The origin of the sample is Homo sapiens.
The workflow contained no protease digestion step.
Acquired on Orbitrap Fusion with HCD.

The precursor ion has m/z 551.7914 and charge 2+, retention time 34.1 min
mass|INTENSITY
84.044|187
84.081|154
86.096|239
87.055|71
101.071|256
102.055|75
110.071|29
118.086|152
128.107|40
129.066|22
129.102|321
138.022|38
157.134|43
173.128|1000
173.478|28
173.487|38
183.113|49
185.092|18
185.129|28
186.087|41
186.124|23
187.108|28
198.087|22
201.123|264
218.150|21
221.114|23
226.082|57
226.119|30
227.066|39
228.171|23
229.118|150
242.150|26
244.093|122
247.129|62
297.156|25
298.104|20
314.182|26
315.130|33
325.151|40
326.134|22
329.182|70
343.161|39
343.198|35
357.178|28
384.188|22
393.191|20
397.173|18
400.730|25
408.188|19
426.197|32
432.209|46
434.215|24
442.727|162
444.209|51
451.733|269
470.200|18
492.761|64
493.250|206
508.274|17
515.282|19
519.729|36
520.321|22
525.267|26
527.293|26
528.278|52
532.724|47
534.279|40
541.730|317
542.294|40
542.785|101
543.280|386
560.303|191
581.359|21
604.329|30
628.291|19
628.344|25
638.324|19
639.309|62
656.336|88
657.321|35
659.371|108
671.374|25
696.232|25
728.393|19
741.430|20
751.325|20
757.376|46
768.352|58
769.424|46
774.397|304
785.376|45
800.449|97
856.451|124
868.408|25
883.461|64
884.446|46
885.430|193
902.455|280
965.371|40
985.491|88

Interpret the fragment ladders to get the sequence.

The precursor's neutral mass is 1101.568 Da, given m/z 551.7914 and charge 2+.

y ladder as read from the C-terminus, with water plus a proton (19.018) as the base:
y1 118.086: +99.068 = V
y2 247.129: +129.043 = E
y4 432.209: +185.080 = possibly A + N, or G + Q
y5 560.303: +128.094 = K
y6 659.371: +99.068 = V
y7 774.397: +115.026 = D
y8 902.455: +128.058 = Q
Step from the final y ion to the whole peptide (MH+): 200.12 = possibly L/I + S, or T + V

The b series is read from the N-terminus and starts from a proton (1.007):
b2 201.123: +200.116 = possibly L/I + S, or T + V
b3 329.182: +128.059 = Q
b4 444.209: +115.027 = D
b5 543.280: +99.071 = V
b6 671.374: +128.094 = K
b7 728.393: +57.019 = G
b8 856.451: +128.058 = Q
b9 985.491: +129.040 = E
Remaining mass between the last b ion and MH+ - H2O: 99.07 = V

The steps fix [200.116]QDVKGQEV, where a mass stands for residues that they leave open.

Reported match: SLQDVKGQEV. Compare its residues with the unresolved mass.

- SL: calculated 200.116, observed 200.116
Peptide mass: 1101.567 Da (calculated).

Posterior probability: 99%
Matched peaks: 173.13: a2, 543.28: b5, 774.40: y7, 902.46: y8, 451.73: y8^2+, 201.12: b2, 101.07: imm(Q), 86.10: imm(L/I), 493.25: b9^2+, 885.43: y8-NH3, 560.30: y5, 84.04: imm(E-H2O), 442.73: y8-H2O^2+, 84.08: imm(K-NH3), 118.09: y1, 229.12: y2-H2O, 856.45: b8, 244.09: internal QD, 659.37: y6, 542.79: p-H2O^2+, 985.49: b9, 102.06: imm(E), 329.18: b3, 247.13: y2, 444.21: b4, 183.11: b2-H2O, 757.38: y7-NH3, 432.21: y4, 884.45: y8-H2O, 186.09: internal GQ, 542.29: y5-H2O, 343.16: internal QDV, 343.20: internal DVK, 315.13: internal GQE, 426.20: b4-H2O, 357.18: y3-H2O, 242.15: internal LQ, 525.27: b5-H2O, 314.18: internal KGQ, 671.37: b6, 186.12: internal KG, 228.17: internal VK, 728.39: b7, 515.28: a5, 508.27: y9^2+
Likely co-fragmented peptide: RLQEELNTT (2+, m/z 552.29): 221.11: y2, 527.29: b4, 656.34: b5, 769.42: b6, 883.46: b7